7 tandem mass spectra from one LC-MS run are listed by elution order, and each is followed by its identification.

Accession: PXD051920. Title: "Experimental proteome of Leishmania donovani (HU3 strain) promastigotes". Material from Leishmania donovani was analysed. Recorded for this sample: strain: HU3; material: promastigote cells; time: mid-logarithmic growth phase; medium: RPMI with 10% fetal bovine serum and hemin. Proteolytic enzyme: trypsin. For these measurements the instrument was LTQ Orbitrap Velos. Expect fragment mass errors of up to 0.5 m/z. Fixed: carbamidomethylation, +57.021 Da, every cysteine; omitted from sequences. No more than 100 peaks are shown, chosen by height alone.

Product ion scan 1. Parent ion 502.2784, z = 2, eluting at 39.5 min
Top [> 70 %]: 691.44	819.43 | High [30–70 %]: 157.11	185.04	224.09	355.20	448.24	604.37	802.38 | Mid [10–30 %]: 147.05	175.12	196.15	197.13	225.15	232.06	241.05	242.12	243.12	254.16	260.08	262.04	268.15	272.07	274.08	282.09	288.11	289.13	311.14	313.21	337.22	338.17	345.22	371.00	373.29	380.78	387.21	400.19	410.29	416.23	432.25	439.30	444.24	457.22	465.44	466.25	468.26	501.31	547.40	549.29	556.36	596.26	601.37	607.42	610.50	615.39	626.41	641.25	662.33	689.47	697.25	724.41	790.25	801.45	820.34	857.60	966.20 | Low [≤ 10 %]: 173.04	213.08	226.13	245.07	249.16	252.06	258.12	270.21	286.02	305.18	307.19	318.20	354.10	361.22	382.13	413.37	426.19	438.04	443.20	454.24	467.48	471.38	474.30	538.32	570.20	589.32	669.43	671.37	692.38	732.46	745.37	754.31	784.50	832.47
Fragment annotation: [(147.05, "y1 +K"), (262.04, "y2 +D"), (361.22, "y3 +V"), (448.24, "y4 +S"), (547.40, "y5 +V"), (604.37, "y6 +G"), (691.44, "y7 +S"), (819.43, "y8 +Q"), (185.04, "b2 +AI"), (313.21, "b3 +Q"), (400.19, "b4 +S"), (457.22, "b5 +G"), (556.36, "b6 +V"), (801.45, "y8-H2O"), (802.38, "y8-NH3"), (382.13, "b4-H2O"), (538.32, "b6-H2O"), (724.41, "b8-H2O"), (157.11, "a2"), (692.38, "y7 isotope"), (820.34, "y8 isotope")]
Top hit: AIQSGVSVDK (confidence 0.99)
Cleavages seen: 8 of 9 | Protein: 40S ribosomal protein S17, putative (CGC20_12800, E9BJZ5) | Observed mass: 1002.542 Da

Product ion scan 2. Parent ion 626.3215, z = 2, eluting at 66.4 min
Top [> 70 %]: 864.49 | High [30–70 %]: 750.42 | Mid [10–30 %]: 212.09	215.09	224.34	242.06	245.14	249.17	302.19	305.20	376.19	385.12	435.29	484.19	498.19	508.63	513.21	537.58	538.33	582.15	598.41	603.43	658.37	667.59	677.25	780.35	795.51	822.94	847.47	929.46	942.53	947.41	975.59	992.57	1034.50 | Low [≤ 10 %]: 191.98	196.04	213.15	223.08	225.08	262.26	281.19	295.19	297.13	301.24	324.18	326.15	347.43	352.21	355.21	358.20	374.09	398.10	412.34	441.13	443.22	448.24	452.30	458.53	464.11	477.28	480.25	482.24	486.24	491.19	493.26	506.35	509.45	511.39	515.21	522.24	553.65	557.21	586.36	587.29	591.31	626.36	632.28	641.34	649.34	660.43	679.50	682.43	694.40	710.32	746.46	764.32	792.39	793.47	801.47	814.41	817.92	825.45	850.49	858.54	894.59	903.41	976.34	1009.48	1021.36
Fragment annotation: [(305.20, "y3 +SAK"), (376.19, "y4 +A"), (603.43, "y6 +NL"), (302.19, "y6++"), (750.42, "y7 +F"), (864.49, "y8 +N"), (992.57, "y9 +Q"), (649.34, "b6"), (947.41, "b9 +NLA"), (1034.50, "b10 +S"), (358.20, "y4-H2O"), (586.36, "y6-NH3"), (847.47, "y8-NH3"), (242.06, "b3-H2O"), (484.19, "b5-H2O"), (632.28, "b6-NH3"), (929.46, "b9-H2O")]
Top hit: GTTQNFNLASAK (confidence 0.99)
Cleavages seen: 7 of 11 | Observed mass: 1250.628 Da

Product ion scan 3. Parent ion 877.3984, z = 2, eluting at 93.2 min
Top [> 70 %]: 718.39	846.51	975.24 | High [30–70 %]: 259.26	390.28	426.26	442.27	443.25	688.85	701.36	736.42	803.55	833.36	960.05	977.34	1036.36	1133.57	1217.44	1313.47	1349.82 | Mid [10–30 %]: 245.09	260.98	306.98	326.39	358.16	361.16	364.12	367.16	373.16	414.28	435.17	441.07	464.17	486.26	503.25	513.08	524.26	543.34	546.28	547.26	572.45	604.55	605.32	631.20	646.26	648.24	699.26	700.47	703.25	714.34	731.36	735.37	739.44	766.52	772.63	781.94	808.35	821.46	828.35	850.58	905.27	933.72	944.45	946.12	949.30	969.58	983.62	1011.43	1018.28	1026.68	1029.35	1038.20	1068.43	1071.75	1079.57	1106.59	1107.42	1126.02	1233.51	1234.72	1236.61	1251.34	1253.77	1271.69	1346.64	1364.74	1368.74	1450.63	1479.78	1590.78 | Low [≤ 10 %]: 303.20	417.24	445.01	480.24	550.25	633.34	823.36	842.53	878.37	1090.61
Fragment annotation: [(390.28, "y3 +NEK"), (503.25, "y4 +L"), (718.39, "y6 +NT"), (846.51, "y7 +Q"), (975.24, "y8 +E"), (1106.59, "y9 +M"), (1234.72, "y10 +Q"), (648.24, "b6"), (1036.36, "b9 +MEQ"), (1251.34, "b11 +NT"), (1364.74, "b12 +L"), (486.26, "y4-NH3"), (700.47, "y6-H2O"), (631.20, "b6-NH3"), (1233.51, "b11-H2O"), (373.16, "b4-H2O or y3-NH3"), (1346.64, "b12-H2O or y11-NH3")]
Top hit: SMTAEQMEQNTLNEK (confidence 0.99)
Cleavages seen: 7 of 14 | Observed mass: 1752.782 Da

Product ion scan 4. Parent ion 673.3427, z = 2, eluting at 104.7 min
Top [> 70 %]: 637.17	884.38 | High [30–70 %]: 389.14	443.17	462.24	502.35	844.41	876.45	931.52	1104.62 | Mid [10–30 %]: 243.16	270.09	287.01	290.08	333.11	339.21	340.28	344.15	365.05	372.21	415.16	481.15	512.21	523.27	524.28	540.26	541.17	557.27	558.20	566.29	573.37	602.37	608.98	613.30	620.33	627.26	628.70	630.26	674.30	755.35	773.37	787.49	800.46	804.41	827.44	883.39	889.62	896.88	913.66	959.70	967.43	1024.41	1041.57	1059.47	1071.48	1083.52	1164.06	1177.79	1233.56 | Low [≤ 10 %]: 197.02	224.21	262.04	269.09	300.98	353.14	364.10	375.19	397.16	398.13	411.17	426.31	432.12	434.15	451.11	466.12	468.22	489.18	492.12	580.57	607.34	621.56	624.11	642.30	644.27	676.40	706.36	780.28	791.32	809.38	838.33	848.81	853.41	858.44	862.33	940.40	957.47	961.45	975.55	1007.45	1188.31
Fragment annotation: [(290.08, "y2 +DR"), (389.14, "y3 +V"), (502.35, "y4 +L"), (573.37, "y5 +A"), (787.49, "y7 +LT"), (931.52, "y9 +SG"), (1059.47, "y10 +Q"), (287.01, "b3 +NGD"), (415.16, "b4 +Q"), (773.37, "b8"), (957.47, "b10 +AL"), (372.21, "y3-NH3"), (1041.57, "y10-H2O"), (269.09, "b3-H2O"), (270.09, "b3-NH3"), (397.16, "b4-H2O"), (398.13, "b4-NH3"), (541.17, "b6-H2O"), (755.35, "b8-H2O"), (940.40, "b10-NH3"), (644.27, "a7"), (827.44, "b9-NH3 or y8-NH3"), (844.41, "y8 or b9")]
Top hit: NGDQSGLTALVDR (confidence 0.99)
Cleavages seen: 7 of 12 | Observed mass: 1344.671 Da

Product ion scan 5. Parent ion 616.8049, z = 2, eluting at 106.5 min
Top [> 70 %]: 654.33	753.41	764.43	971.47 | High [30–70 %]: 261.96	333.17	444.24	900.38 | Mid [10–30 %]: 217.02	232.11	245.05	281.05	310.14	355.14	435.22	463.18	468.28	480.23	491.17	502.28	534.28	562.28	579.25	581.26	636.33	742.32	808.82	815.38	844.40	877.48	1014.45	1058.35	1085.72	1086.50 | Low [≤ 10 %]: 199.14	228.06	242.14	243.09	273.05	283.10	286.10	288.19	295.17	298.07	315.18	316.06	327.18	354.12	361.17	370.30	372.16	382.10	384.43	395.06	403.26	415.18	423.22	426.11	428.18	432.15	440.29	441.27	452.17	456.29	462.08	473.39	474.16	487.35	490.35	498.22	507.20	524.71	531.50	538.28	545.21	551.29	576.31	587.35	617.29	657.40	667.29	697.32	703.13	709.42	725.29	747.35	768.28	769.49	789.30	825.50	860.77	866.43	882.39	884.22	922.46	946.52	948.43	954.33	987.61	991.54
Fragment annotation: [(491.17, "y4"), (654.33, "y5 +Y"), (753.41, "y6 +V"), (900.38, "y7 +F"), (971.47, "y8 +A"), (261.96, "b2 +FN"), (333.17, "b3 +A"), (480.23, "b4 +F"), (579.25, "b5 +V"), (742.32, "b6 +Y"), (372.16, "y3-H2O"), (474.16, "y4-NH3"), (882.39, "y7-H2O"), (245.05, "b2-NH3"), (315.18, "b3-H2O"), (463.18, "b4-NH3"), (562.28, "b5-NH3"), (725.29, "b6-NH3"), (452.17, "a4"), (551.29, "a5"), (815.38, "a7")]
Top hit: FNAFVYTENK (confidence 0.99)
Cleavages seen: 5 of 9 | Observed mass: 1231.595 Da

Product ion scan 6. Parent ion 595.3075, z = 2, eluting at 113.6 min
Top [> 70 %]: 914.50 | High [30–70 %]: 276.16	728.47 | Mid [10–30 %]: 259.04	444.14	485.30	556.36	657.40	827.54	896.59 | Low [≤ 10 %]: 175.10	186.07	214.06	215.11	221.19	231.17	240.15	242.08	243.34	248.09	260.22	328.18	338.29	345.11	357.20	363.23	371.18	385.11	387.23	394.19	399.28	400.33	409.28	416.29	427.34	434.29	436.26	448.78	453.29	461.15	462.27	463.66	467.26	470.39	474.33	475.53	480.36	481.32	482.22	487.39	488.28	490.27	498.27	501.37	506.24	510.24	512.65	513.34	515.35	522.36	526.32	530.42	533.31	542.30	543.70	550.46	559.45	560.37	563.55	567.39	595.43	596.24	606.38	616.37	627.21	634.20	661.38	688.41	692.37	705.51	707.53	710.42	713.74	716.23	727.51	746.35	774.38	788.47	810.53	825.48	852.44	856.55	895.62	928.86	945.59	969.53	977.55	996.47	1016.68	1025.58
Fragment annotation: [(175.10, "y1 +R"), (338.29, "y2 +Y"), (485.30, "y3 +F"), (556.36, "y4 +A"), (657.40, "y5 +T"), (728.47, "y6 +A"), (827.54, "y7 +V"), (914.50, "y8 +S"), (276.16, "b2 +FQ"), (363.23, "b3 +S"), (462.27, "b4 +V"), (533.31, "b5 +A"), (705.51, "b7 +TA"), (852.44, "b8 +F"), (467.26, "y3-H2O"), (710.42, "y6-H2O"), (896.59, "y8-H2O"), (259.04, "b2-NH3"), (345.11, "b3-H2O"), (444.14, "b4-H2O"), (515.35, "b5-H2O"), (616.37, "b6-H2O"), (688.41, "b7-NH3"), (434.29, "a4")]
Top hit: FQSVATAFYR (confidence 0.99)
Cleavages seen: 8 of 9 | Observed mass: 1188.600 Da

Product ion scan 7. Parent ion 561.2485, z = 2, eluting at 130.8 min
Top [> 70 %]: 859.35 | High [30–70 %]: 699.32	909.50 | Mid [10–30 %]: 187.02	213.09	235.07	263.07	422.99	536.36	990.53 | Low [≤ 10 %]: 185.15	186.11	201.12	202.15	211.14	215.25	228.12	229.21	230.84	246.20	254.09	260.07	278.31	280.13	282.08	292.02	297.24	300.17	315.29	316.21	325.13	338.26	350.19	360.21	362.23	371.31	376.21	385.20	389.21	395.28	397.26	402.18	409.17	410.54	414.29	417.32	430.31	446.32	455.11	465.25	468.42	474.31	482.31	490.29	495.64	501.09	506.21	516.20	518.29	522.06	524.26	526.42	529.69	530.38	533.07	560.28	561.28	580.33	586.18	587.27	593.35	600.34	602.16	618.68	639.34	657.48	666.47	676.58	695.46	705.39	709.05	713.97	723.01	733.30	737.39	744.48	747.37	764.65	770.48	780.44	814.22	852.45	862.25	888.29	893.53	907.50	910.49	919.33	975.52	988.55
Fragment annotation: [(260.07, "y2 +LK"), (389.21, "y3 +E"), (536.36, "y4 +F"), (699.32, "y5 +Y"), (859.35, "y6 +C"), (990.53, "y7 +M"), (263.07, "b2 +MM"), (422.99, "b3 +C"), (862.25, "b6 +YFE"), (518.29, "y4-H2O"), (235.07, "a2")]
Top hit: MMCYFELK (confidence 0.99)
Cleavages seen: 6 of 7 | Observed mass: 1120.482 Da